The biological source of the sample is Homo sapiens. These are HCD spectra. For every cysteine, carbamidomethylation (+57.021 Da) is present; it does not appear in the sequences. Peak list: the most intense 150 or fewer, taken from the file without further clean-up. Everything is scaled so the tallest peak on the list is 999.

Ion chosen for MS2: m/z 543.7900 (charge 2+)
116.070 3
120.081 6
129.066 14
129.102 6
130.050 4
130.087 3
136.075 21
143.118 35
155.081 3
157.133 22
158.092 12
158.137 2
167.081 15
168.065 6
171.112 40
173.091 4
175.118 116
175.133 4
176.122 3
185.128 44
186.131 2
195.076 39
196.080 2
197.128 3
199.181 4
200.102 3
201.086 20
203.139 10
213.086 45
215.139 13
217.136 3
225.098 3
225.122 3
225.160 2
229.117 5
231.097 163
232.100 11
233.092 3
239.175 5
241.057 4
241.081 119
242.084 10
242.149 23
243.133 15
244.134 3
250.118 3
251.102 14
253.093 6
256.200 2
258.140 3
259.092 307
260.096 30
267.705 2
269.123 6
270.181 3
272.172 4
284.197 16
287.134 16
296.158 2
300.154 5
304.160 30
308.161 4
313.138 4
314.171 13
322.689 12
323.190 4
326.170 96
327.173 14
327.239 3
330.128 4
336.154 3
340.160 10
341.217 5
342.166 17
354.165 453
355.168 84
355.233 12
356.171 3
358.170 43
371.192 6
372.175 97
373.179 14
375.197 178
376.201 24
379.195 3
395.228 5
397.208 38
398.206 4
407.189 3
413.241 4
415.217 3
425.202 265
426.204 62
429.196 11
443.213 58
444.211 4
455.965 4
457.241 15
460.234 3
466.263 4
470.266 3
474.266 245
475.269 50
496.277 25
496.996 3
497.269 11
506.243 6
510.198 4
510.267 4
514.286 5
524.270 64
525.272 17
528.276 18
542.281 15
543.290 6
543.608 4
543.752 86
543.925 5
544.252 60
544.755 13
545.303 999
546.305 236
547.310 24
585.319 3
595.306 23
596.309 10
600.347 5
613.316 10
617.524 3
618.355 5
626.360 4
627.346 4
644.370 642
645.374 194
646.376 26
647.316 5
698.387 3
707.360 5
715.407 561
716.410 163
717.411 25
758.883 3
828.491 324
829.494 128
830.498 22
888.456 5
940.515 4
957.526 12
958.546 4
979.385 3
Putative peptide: EELAVAVAER
Confidence in the match: 99%
Also possible: -
Modifications: none | Error: -5.7 ppm | Bonds covered: 8 of 9 | Organism: Homo sapiens | Order not fixed by the main ion series: V5-A6
Marked peaks:
y1	175.12
y2	304.16
y3	375.20
y4	474.27
y6	644.37
y6++	322.69
y7	715.41
y8	828.49
y9	957.53
b2	259.09
b3	372.18
b4	443.21
b6	613.32
y1-NH3	158.09
y2-NH3	287.13
y3-NH3	358.17
y4-NH3	457.24
y5-NH3	528.28
y6-H2O	626.36
y6-NH3	627.35
y7-NH3	698.39
y9-NH3	940.52
y9-H2O++	470.27
b2-H2O	241.08
b3-H2O	354.17
b4-H2O	425.20
b5-H2O	524.27
b6-H2O	595.31
a2	231.10
a4	415.22
a6	585.32
int. AV-CO	143.12
int. LA-CO	157.13
int. AV	171.11
int. AE-CO	173.09
int. LA	185.13
int. AE	201.09
int. EL-CO	215.14
int. EL-H2O	225.12
int. AVA	242.15
int. EL	243.13
int. VAV	270.18
int. LAV	284.20
int. ELA-H2O	296.16
int. VAE	300.15
int. ELA	314.17
int. AVAV	341.22
int. LAVA	355.23
int. AVAE	371.19
int. ELAV	413.24
int. LA-CO isotope	158.14
y1 isotope	176.12
int. LA isotope	186.13
a2 isotope	232.10
b2-H2O isotope	242.08
int. EL isotope	244.13
b2 isotope	260.10
y6++ isotope	323.19
b3-H2O isotope	355.17
b3-H2O 2nd isotope	356.17
b3 isotope	373.18
y3 isotope	376.20
b4-H2O isotope	426.20
y4 isotope	475.27
b5-H2O isotope	525.27
b6-H2O isotope	596.31
y6 isotope	645.37
y6 2nd isotope	646.38
y7 isotope	716.41
y7 2nd isotope	717.41
y8 isotope	829.49
y8 2nd isotope	830.50